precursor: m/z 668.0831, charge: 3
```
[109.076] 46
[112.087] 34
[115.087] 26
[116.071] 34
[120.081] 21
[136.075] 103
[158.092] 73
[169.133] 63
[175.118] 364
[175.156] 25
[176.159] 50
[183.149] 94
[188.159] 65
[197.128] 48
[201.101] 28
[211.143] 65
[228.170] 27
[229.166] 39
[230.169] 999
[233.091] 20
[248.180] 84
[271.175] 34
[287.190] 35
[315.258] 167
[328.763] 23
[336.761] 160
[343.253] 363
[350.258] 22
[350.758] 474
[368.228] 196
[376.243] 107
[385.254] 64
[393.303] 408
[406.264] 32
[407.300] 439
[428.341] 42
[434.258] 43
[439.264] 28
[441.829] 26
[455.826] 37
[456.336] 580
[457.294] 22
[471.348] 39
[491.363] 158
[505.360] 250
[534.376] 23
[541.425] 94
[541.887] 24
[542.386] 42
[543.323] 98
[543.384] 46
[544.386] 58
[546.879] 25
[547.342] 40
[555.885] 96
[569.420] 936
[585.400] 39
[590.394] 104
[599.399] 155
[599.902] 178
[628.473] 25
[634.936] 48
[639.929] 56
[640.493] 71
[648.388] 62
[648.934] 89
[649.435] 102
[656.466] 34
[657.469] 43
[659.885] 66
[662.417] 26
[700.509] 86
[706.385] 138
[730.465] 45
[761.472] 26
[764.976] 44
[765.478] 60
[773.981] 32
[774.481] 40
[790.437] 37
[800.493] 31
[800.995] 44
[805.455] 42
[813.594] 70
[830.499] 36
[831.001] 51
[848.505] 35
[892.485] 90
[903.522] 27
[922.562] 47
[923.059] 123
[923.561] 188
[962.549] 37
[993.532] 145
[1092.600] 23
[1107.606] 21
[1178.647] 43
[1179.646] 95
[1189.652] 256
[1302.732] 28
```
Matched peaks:
y1	175.118
y3	385.254
y5	543.323
y6	706.385
y7	805.455
y8	892.485
y9	993.532
y10	1092.600
y11	1189.652
y12	1302.732
y13 2+	830.499
b1	343.253
b2	700.509
b2 2+	350.758
b3	813.594
b3 2+	407.300
b4 2+	455.826
b5 2+	505.360
b6 2+	555.885
b7 2+	599.399
b8 2+	648.934
b9 2+	730.465
b10 2+	773.981
y1-NH3	158.092
y2-NH3	271.175
y3-NH3	368.228
y4-NH3	439.264
b6-H2O 2+	546.879
b7-H2O 2+	590.394
b8-H2O 2+	639.929
b10-H2O 2+	764.976
b11-H2O 2+	800.493
a1	315.258
int(PV-CO)	169.133
int(IP-CO)	183.149
int(PV)	197.128
int(IP)	211.143
int(K[TMT6plex]I)	471.348
imm(R-NH3)	112.087
imm(Y)	136.075
intact tag	230.169
b7 2+ isotope	599.902
b8 2+ isotope	649.435
b10-H2O 2+ isotope	765.478
b10 2+ isotope	774.481
b11-H2O 2+ isotope	800.995
y13 2+ isotope	831.001
Peptide candidates:
1. [TMT6plex]-IK[TMT6plex]IPVTSVYSAPLR (confidence 99%)
Molecular formula: C88[13C]8H162N20[15N]2O23; Share of listed intensity explained: 58%; Species: Mus musculus; Neutral mass: 2001.227 Da; Stretches of unproven order: P12-L13

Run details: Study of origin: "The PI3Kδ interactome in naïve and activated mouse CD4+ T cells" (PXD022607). Sample source (organism): Mus musculus. Conditions of this sample: material: CD4+ T cell blasts; extract: streptavidin affinity purification; mixed: p110δ-AviTag vs control pull-down, unstimulated vs TCR-stimulated. Digestion was done with trypsin. The fragmentation method was HCD, and the measurements were made on Q Exactive Plus.